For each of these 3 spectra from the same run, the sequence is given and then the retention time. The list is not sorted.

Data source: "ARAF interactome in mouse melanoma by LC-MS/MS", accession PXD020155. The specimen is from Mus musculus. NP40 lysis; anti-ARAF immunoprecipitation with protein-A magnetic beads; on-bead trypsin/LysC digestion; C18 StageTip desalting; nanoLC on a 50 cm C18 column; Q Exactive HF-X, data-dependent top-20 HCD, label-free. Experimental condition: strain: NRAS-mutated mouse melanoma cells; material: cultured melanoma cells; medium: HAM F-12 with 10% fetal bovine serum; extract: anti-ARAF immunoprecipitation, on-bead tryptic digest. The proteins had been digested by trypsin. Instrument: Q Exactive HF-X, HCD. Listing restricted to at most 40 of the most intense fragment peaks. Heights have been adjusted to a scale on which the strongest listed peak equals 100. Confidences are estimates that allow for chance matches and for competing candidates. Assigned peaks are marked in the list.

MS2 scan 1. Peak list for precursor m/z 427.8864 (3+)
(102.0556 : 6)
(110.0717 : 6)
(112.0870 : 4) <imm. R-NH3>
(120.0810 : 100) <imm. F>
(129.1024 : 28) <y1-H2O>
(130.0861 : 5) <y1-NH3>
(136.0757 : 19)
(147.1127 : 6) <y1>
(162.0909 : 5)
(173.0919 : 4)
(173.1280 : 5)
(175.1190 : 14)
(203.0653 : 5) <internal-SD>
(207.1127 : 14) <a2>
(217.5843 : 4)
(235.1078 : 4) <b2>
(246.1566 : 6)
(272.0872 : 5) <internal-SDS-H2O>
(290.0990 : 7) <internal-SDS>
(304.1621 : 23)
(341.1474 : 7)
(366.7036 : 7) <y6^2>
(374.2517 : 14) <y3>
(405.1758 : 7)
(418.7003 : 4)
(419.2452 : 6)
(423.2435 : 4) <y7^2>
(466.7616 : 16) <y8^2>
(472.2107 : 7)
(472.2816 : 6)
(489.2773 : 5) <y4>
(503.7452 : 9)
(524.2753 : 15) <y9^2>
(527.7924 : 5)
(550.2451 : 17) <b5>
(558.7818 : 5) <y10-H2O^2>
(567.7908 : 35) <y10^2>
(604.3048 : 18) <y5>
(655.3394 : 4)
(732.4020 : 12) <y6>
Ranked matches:
  FSDSLKDDARK | 99%
Retention time: 22.9 min

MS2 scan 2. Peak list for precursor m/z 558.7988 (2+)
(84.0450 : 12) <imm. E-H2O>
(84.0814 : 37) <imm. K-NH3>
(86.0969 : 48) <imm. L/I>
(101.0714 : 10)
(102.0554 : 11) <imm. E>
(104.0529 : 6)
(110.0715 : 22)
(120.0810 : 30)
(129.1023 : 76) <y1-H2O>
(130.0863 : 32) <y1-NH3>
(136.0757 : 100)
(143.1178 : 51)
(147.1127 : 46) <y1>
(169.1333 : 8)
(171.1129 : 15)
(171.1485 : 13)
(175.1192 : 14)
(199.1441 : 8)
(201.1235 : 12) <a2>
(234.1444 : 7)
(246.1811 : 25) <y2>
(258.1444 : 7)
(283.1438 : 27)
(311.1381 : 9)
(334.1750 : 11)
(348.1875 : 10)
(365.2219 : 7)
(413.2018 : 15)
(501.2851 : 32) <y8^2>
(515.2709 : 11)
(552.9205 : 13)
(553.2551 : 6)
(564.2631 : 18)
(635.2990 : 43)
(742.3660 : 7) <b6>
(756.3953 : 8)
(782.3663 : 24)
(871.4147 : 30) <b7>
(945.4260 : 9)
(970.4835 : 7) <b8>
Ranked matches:
  DIRIDEEVK | 99%
Retention time: 40.2 min

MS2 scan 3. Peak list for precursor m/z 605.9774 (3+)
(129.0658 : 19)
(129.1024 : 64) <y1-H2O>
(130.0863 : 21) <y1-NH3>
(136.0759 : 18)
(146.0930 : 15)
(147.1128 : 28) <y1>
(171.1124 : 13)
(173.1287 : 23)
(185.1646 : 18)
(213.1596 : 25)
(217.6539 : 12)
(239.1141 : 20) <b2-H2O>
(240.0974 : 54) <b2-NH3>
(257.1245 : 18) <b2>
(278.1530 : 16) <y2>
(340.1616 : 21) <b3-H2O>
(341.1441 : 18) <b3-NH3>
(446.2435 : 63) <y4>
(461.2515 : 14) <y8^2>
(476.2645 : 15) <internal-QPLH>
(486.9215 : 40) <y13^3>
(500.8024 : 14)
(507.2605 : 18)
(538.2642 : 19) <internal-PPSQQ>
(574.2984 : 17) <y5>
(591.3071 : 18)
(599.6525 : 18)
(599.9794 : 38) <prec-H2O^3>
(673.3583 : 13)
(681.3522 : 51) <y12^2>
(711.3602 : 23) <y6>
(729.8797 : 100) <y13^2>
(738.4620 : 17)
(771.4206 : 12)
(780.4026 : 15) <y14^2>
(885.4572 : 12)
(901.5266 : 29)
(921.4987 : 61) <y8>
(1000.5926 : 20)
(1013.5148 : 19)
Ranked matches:
  QQTPPSQQPLHQPAMK | 99%
Retention time: 30.6 min